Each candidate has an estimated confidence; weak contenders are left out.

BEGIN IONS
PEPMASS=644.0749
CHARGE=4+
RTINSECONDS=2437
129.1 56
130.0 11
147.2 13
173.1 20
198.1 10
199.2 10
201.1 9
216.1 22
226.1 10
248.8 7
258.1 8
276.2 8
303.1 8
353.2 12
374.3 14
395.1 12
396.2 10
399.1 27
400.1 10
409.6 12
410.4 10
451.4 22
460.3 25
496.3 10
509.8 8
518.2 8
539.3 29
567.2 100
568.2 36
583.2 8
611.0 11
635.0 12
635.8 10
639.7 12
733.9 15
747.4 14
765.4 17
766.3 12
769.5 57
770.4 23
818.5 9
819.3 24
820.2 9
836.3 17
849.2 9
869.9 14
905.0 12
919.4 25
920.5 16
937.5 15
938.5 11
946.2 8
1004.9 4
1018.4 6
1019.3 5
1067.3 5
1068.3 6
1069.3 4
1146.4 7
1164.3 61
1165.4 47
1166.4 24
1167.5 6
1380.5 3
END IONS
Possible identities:
  REIPAPTATVASSKPSMSEDELEK (very high)
Mods: none | Formula: C108H181N29O41S | Monoisotopic mass: 2572.2690 Da | Precursor mass error: +0.6 ppm | Matched intensity: 58% | Cleavages seen: 12 of 23 | Neutral mass: 2572.270 Da | Order taken from the database: R1-I3, P6-T7, S12-K14, S16-M17, S18-D20, E21-K24
Fragment annotation: [(518.2, "y4"), (849.2, "y7"), (1067.3, "y9"), (1164.3, "y10"), (583.2, "y10++"), (733.9, "y13++"), (769.5, "y14++"), (905.0, "y17++"), (399.1, "b3"), (248.8, "b4++"), (567.2, "b5"), (765.4, "b7"), (836.3, "b8"), (937.5, "b9"), (1146.4, "y10-H2O"), (747.4, "b7-H2O"), (919.4, "b9-H2O"), (1018.4, "b10-H2O"), (129.1, "a1 or y1-H2O"), (819.3, "b8-NH3 or y15++"), (639.7, "p-H2O++++"), (400.1, "b3 isotope"), (568.2, "b5 isotope"), (920.5, "b9-H2O isotope"), (938.5, "b9 isotope"), (1019.3, "b10-H2O isotope"), (1165.4, "y10 isotope")]

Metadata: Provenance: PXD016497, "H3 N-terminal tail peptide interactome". The sample is from Xenopus laevis. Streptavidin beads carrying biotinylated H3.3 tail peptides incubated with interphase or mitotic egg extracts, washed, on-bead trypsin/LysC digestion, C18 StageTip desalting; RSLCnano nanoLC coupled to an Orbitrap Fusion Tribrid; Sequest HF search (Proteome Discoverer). Experimental condition: material: egg extract; extract: biotinylated H3.3 N-terminal tail peptide pull-down, streptavidin beads. Enzyme: trypsin. Dissociation method: HCD. Fragment m/z values are accurate only to about 0.5.